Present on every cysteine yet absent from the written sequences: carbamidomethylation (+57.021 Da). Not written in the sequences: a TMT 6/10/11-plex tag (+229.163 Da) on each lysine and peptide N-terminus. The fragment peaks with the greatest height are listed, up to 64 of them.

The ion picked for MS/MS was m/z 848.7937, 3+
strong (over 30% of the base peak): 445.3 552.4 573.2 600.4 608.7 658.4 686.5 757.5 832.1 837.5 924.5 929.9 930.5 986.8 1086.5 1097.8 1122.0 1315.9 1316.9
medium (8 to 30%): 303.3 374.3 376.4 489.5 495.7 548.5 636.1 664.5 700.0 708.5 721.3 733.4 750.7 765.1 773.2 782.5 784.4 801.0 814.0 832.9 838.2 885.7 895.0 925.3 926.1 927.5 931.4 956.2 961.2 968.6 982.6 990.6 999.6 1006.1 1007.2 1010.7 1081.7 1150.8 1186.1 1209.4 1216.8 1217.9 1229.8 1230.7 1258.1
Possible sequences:
- AEANFVELLVTEQNAIQAAGAR (0.99)
Mods: only the fixed ones
Molecular formula: C108[13C]4H183N30[15N]O36
Theoretical neutral mass: 2543.3547 Da
Share of listed intensity explained: 35%
Backbone bonds with an ion: 11 of 21
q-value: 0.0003
Protein: Twinfilin (PAPYR_4858, A0ABQ8UPP7)
Position in protein: 177-198
Order not fixed by the main ion series: A1-E7, T11-E12, G20-R22
Matched peaks:
303.3,y3
374.3,y4
445.3,y5
686.5,y7
757.5,y8
999.6,y10
1229.8,y12
990.6,b7
1216.8,b9
1315.9,b10
837.5,b13++
929.9,b15++
986.8,b16++
1086.5,b18++
1122.0,b19++
982.6,y10-NH3
700.0,b11-H2O++
885.7,b14-H2O++

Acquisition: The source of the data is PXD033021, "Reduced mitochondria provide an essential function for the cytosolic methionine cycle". The sample analysed here came from Paratrimastix pyriformis. The sample: material: cells; tmt channels: differential centrifugation subcellular fractions (LOPIT). The peptides result from digestion with trypsin. Note that the data were acquired on Orbitrap Fusion with CID fragmentation. MS2 resolution: low (0.5 m/z tolerance).